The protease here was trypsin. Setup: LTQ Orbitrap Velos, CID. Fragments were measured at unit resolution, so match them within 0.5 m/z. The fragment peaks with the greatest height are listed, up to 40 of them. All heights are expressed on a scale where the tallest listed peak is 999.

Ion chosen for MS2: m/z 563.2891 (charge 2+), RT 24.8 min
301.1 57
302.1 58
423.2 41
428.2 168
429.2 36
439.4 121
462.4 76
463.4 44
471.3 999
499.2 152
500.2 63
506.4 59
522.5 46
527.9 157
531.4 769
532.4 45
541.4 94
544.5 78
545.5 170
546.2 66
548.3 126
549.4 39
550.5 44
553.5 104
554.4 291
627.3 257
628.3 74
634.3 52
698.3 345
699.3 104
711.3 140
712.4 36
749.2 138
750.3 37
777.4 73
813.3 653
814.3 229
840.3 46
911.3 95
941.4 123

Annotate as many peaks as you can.
471.3: y8^2+
813.3: y7
698.3: y6
554.4: prec-H2O^2+
627.3: y5
814.3: y7 iso1
428.2: b4
527.9: y9^2+
499.2: b5
941.4: y8
699.3: y6 iso1
628.3: y5 iso1
500.2: b5 iso1
423.2: y3
429.2: b4 iso1

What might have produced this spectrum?
ALKDAGFM(ox)TR
Conf.: 0.99

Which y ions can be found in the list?
y3, y5, y6, y7, y8 and y9.

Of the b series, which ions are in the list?
b4 and b5.

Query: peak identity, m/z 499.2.
mz=499.2; ion=b5; description=the first 5 residues (ALKDA), charge 1+